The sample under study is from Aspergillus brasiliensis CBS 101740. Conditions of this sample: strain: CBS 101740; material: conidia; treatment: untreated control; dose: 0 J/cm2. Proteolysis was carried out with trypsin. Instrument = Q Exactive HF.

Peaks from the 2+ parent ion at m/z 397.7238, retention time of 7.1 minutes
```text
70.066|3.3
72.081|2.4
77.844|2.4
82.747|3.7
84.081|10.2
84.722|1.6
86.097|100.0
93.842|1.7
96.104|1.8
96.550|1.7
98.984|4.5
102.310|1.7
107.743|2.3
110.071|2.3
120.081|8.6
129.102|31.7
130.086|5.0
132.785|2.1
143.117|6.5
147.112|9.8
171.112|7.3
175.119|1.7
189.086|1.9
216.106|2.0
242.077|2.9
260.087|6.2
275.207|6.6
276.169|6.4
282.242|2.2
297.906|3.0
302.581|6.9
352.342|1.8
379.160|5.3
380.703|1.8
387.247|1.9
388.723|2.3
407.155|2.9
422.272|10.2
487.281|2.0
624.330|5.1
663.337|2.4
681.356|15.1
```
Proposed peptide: LGSDFKK, probability 98%
Modified residues: none | Calculated monoisotopic mass: 793.4334 Da | Cleavages seen: 5 of 6 | Protein match: UTP--glucose-1-phosphate uridylyltransferase (ASPBRDRAFT_59659, A0A1L9U4G0) | Observed mass: 793.433 Da
Peak assignments: 147.11 (y1), 275.21 (y2), 422.27 (y3), 624.33 (y5), 681.36 (y6), 171.11 (b2), 129.10 (y1-H2O), 130.09 (y1-NH3), 663.34 (y6-H2O), 143.12 (a2), 388.72 (parent-H2O^2), 242.08 (int. GSD-H2O), 260.09 (int. GSD), 276.17 (int. FK), 407.16 (int. GSDF), 84.08 (immonium K-NH3), 86.10 (immonium L/I), 120.08 (immonium F)